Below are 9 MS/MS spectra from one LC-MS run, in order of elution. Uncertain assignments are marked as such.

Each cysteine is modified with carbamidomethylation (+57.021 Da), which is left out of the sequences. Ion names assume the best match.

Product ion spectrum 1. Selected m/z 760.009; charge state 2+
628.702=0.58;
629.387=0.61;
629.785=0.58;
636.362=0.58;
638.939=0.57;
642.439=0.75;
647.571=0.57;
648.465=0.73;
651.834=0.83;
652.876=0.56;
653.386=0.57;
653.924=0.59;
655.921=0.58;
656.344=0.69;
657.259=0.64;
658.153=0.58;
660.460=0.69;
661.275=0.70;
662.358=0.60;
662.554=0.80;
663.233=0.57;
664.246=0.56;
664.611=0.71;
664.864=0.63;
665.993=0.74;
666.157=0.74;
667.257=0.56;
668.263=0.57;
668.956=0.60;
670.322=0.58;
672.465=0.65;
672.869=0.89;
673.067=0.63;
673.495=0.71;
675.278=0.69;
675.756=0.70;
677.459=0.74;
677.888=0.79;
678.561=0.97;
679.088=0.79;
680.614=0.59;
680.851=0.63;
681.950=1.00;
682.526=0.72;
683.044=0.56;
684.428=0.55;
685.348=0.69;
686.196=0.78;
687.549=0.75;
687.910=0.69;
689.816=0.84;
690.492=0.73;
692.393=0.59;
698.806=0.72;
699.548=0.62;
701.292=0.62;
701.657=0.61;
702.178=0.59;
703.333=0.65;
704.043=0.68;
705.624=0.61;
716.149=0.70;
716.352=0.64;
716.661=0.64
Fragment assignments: -
Proposed peptide: no peptide assigned

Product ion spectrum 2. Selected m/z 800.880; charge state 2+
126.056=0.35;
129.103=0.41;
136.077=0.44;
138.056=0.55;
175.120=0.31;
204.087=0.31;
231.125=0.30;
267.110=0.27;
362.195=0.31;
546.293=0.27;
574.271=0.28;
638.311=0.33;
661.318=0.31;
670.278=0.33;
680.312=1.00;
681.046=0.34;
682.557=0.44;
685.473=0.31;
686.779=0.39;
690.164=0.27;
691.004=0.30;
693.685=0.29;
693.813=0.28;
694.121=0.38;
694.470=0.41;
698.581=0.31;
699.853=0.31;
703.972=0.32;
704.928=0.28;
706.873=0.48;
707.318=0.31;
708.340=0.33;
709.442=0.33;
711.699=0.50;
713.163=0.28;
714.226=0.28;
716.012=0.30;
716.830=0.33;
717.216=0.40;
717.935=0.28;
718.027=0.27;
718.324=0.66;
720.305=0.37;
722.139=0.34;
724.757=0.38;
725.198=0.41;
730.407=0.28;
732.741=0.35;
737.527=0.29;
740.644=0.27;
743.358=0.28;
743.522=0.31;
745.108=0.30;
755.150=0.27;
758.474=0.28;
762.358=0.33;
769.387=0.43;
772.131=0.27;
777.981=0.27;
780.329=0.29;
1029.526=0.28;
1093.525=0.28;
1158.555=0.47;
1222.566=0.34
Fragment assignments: -
Proposed peptide: unidentified

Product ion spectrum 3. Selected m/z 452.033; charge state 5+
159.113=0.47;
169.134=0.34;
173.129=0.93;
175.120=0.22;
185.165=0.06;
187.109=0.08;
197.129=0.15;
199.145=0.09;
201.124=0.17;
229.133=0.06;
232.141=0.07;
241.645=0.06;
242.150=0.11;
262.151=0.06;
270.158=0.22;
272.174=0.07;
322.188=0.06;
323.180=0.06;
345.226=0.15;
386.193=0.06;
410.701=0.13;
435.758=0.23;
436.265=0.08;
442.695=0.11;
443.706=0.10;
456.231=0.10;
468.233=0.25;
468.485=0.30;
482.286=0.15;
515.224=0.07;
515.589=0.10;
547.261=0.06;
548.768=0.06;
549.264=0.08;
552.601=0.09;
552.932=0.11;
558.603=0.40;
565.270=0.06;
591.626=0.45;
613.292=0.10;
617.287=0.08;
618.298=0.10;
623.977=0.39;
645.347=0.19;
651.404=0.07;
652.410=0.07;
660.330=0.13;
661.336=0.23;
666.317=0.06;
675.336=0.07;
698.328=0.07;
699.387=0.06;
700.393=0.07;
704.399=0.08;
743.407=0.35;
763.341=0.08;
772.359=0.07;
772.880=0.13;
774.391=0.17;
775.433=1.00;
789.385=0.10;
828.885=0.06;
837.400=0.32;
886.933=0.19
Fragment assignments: y1 +R at 175.12, y2 +G at 232.14, y3 +L at 345.23, y4 +H at 482.29, y4 2+ at 241.65, y5 +Y at 645.35, y5 2+ at 323.18, y6 +E at 774.39, y7 2+ +H at 456.23, y9 2+ +GE at 549.26, y11 2+ +PH at 666.32, y13 2+ +GR at 772.88, y13 3+ at 515.59, y14 2+ +E at 837.40, y14 3+ at 558.60, y15 2+ +V at 886.93, y15 3+ at 591.63, y16 3+ +P at 623.98, b2 +TV at 201.12, y14-NH3 2+ at 828.89, a2 at 173.13, int. VS-CO at 159.11, int. VP-CO at 169.13, int. VS at 187.11, int. VP at 197.13
Proposed peptide: TVSVPVEGRPHGEHEYHLGR (prob. 99%)

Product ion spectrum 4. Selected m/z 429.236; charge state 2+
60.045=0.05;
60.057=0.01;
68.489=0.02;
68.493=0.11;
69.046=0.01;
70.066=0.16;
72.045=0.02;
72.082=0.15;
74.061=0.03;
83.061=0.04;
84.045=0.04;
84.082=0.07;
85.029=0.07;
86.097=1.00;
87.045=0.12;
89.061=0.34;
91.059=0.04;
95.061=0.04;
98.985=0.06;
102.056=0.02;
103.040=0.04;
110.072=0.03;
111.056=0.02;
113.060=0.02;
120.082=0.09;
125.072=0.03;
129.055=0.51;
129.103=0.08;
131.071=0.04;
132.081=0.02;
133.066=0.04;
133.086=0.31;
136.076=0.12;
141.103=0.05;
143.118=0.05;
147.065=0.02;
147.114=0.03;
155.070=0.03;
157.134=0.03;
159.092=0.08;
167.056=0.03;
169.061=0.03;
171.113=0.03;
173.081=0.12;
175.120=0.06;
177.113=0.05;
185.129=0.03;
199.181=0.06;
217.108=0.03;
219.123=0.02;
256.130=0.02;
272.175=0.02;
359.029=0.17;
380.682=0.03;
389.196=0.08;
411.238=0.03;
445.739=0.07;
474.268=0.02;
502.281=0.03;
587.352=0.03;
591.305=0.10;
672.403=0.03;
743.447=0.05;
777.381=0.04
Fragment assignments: -
Proposed peptide: no confident match

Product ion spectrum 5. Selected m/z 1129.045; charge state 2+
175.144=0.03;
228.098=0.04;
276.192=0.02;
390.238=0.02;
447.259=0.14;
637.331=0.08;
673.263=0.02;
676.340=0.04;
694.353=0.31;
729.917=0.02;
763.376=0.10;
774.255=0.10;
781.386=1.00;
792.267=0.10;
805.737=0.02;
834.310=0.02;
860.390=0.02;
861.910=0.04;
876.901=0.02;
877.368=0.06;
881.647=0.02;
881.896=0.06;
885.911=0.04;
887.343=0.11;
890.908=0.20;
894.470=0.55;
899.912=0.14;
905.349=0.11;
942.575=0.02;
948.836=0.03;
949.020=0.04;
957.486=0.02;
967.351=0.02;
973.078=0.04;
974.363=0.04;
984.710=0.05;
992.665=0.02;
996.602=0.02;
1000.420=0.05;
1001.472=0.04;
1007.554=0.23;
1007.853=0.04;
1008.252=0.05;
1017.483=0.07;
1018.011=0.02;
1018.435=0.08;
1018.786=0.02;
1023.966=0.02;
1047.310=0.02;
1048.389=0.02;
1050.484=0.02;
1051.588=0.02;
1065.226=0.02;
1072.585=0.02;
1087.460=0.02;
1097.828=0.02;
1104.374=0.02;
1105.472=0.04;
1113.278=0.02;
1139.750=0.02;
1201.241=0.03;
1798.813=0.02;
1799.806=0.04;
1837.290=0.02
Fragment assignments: -
Proposed peptide: none found

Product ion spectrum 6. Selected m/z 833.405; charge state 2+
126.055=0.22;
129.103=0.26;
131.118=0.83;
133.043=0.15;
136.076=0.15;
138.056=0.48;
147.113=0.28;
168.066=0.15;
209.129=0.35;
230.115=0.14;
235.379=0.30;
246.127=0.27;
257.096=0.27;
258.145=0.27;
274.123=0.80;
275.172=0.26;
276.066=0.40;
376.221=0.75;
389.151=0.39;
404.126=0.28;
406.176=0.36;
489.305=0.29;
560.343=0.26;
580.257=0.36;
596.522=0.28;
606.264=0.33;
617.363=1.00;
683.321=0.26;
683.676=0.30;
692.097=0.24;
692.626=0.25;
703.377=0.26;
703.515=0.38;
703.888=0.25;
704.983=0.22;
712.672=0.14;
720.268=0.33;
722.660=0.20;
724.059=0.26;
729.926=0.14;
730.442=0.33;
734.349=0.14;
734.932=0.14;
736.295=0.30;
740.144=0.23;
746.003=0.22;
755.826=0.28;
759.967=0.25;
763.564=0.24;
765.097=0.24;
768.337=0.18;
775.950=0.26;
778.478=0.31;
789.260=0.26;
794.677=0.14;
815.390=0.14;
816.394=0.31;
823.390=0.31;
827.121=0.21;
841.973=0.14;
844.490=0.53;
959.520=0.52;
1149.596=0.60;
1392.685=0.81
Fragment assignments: -
Proposed peptide: unassigned

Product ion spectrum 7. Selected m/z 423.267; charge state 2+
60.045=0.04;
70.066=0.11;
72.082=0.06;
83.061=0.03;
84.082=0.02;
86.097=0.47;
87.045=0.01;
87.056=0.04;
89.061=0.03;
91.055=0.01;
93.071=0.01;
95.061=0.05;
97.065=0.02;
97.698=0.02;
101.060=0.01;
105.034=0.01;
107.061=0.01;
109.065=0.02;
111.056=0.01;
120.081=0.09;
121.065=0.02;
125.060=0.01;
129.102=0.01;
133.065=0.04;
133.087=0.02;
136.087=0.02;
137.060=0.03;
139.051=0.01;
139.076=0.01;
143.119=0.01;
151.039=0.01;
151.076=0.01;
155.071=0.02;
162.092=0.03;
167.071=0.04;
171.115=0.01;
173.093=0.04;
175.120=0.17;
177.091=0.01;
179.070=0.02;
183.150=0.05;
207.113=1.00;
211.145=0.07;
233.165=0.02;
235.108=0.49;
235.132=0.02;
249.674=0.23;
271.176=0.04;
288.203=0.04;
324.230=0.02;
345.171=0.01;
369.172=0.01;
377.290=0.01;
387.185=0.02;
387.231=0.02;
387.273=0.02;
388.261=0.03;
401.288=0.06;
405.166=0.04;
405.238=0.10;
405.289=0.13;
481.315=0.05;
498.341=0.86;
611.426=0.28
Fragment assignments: y1 +R at 175.12, y2 +L at 288.20, y3 +L at 401.29, y4 +P at 498.34, y4 2+ at 249.67, y5 +I at 611.43, b2 +SF at 235.11, y2-NH3 at 271.18, y4-NH3 at 481.32, a1 at 60.05, a2 at 207.11, int. IP-CO at 183.15, int. IP at 211.15, int. IPL at 324.23, immonium P at 70.07, immonium L/I at 86.10, immonium F at 120.08
Proposed peptide: SFIPLLR (prob. 65%)

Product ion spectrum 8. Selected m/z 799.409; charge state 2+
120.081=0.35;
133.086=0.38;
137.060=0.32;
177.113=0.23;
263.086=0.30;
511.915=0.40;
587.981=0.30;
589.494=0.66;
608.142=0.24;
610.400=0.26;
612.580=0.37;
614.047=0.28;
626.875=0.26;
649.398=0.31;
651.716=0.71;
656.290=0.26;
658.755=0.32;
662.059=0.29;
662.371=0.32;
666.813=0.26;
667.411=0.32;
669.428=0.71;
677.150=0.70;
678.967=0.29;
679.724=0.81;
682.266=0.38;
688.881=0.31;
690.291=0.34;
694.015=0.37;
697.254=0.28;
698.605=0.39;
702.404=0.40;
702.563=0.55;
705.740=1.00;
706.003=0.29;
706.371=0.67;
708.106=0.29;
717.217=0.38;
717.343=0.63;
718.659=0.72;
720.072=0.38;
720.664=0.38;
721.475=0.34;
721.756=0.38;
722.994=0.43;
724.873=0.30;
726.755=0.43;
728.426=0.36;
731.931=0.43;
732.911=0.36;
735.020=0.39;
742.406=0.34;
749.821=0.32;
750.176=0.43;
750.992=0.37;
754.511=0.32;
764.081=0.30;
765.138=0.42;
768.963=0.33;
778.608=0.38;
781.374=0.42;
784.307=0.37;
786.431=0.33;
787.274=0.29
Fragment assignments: -
Proposed peptide: not identified

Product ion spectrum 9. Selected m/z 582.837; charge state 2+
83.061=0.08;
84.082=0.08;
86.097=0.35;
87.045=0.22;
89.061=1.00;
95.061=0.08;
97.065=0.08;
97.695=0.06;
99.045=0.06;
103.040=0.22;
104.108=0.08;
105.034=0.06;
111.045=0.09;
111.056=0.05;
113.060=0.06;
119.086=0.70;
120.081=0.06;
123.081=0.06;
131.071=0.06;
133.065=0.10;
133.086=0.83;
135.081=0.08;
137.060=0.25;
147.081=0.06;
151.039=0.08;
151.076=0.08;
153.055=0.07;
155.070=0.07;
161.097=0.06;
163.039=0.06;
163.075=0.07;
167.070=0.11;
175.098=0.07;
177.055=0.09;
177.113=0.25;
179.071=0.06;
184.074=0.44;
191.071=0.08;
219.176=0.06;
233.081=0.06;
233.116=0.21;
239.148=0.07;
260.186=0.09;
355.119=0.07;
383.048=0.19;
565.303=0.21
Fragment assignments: -
Proposed peptide: unassigned

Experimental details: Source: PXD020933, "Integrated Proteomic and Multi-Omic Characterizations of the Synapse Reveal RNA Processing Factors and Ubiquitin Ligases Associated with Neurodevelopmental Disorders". Organisms in this study: Homo sapiens and Mus musculus. The study maps the composition of the excitatory synapse by proteomics of postsynaptic density (PSD) preparations from human iPSC-derived induced neurons and third-trimester fetal human cortex. It also maps the interactors of the neurodevelopmental disorder proteins CUL3 and DDX3X by immunoprecipitation from adult mouse cortex, with IgG as control. Conditions of this sample: material: cortex; genotype: wild type; treatment: immunoprecipitation with anti-CUL3; time: adult; extract: immunoprecipitate. The proteins were cleaved with trypsin. The mass spectrometer used was Q Exactive, with HCD as the fragmentation method.